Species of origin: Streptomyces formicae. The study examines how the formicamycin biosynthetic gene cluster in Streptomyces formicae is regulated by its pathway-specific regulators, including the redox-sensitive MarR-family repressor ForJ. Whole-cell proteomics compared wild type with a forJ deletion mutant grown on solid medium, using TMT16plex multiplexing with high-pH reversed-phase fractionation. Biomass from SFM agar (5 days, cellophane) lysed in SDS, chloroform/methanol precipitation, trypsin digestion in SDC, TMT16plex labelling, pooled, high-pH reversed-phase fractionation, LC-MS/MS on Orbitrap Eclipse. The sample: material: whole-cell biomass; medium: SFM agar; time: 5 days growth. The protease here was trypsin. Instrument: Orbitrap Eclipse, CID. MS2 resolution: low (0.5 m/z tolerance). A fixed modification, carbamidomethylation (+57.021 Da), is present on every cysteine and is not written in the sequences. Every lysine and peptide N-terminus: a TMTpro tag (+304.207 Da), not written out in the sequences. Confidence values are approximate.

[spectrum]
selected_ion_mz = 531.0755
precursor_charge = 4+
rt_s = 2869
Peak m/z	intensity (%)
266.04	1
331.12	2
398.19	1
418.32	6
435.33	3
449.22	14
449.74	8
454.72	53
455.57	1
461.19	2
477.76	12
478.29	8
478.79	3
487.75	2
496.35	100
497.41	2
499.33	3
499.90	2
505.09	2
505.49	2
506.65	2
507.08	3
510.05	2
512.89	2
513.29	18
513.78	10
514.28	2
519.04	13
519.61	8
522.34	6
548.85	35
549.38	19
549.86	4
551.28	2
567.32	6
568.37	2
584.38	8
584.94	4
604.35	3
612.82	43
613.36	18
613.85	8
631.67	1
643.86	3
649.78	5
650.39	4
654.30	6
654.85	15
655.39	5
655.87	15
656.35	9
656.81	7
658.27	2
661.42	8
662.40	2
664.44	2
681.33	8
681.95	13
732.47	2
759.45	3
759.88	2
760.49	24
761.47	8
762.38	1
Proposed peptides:
1. TVVGVHGAPKPPPTR (99%)
Monoisotopic mass: 2120.2715 Da
Error: +0.6 ppm
Intensity explained: 43%
Taxon: Streptomyces formicae
Measured neutral mass: 2120.273 Da
Marked peaks: 567.32 is y5, 548.85 is y7^2, 584.38 is y8^2, 612.82 is y9^2, 681.33 is y10^2, 454.72 is y10^3, 759.45 is y12^2, 604.35 is b3, 661.42 is b4, 760.49 is b5, 449.74 is b6^2, 477.76 is b7^2, 513.29 is b8^2, 519.04 is b10^3, 568.37 is y5 iso1, 662.40 is b4 iso1, 761.47 is b5 iso1